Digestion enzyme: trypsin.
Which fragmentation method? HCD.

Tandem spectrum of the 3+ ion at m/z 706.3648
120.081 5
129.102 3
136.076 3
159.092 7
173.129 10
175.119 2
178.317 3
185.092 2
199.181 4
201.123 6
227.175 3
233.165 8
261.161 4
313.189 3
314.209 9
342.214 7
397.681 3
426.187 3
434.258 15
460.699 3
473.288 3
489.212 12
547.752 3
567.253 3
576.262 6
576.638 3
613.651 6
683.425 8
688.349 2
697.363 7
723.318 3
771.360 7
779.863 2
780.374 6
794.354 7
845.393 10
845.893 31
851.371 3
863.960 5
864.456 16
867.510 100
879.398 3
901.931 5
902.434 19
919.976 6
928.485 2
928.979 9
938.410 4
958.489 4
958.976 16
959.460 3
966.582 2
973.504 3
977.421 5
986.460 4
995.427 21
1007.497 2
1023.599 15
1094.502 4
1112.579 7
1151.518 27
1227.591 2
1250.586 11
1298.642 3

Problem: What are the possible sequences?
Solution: HSTYSFAGSGVGVPSPLGAGIR, probability 99%

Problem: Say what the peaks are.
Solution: immonium F = 120.08 | immonium Y = 136.08 | y1 = 175.12 | int. PS = 185.09 | int. GVGV = 313.19 | y7++ = 342.21 | b7++ = 397.68 | b8++ = 426.19 | y9++ = 434.26 | b9-H2O++ = 460.70 | y5 = 473.29 | b4 = 489.21 | b11++ = 547.75 | b12-H2O++ = 567.25 | b12++ = 576.26 | y7 = 683.43 | b6 = 723.32 | b7 = 794.35 | b8 = 851.37 | y9 = 867.51 | b9 = 938.41 | y10 = 966.58 | b10-H2O = 977.42 | b10 = 995.43 | y11 = 1023.60 | b11 = 1094.50 | b12 = 1151.52 | b13 = 1250.59

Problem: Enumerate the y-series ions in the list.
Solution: y1, y5, y7, y9, y10 and y11.